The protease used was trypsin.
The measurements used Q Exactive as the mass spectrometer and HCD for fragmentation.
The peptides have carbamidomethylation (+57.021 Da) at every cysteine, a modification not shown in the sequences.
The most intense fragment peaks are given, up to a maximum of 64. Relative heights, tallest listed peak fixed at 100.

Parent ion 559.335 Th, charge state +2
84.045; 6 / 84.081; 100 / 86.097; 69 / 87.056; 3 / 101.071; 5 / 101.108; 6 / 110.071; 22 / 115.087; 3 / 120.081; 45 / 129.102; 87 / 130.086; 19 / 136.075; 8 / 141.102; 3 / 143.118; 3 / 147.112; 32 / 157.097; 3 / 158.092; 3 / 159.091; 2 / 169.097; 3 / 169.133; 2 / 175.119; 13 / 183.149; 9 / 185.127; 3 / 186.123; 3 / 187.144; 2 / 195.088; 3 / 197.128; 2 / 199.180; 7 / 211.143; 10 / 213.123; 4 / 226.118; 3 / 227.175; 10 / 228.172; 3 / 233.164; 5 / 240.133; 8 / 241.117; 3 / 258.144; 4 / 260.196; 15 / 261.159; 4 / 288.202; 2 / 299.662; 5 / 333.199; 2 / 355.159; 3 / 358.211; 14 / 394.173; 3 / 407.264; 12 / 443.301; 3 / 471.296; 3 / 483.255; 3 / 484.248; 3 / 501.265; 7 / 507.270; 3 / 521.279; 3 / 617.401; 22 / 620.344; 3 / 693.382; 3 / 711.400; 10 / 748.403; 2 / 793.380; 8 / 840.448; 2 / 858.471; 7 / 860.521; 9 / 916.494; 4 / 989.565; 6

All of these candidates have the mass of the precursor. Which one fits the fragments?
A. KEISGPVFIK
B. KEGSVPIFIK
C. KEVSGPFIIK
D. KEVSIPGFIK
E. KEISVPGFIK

Answer: B, KEGSVPIFIK. The number of matched b and y ions is 8 for A, 11 for B, 9 for C, 8 for D and 8 for E.

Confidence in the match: 0.99
What each peak is: 84.045 -> immonium E-H2O | 84.081 -> immonium K-NH3 | 86.097 -> immonium L/I | 101.108 -> a1 | 120.081 -> immonium F | 129.102 -> y1-H2O | 130.086 -> y1-NH3 | 147.112 -> y1 | 169.133 -> int(VP-CO) | 183.149 -> int(PI-CO) | 197.128 -> int(VP) | 211.143 -> int(PI) | 233.164 -> int(IF-CO) | 240.133 -> b2-H2O | 241.117 -> b2-NH3 | 258.144 -> b2 | 260.196 -> y2 | 261.159 -> int(IF) | 299.662 -> b6++ | 358.211 -> int(PIF) | 407.264 -> y3 | 471.296 -> int(PIFI) | 483.255 -> b5-H2O | 501.265 -> b5 | 617.401 -> y5 | 711.400 -> b7 | 858.471 -> b8 | 860.521 -> y8 | 989.565 -> y9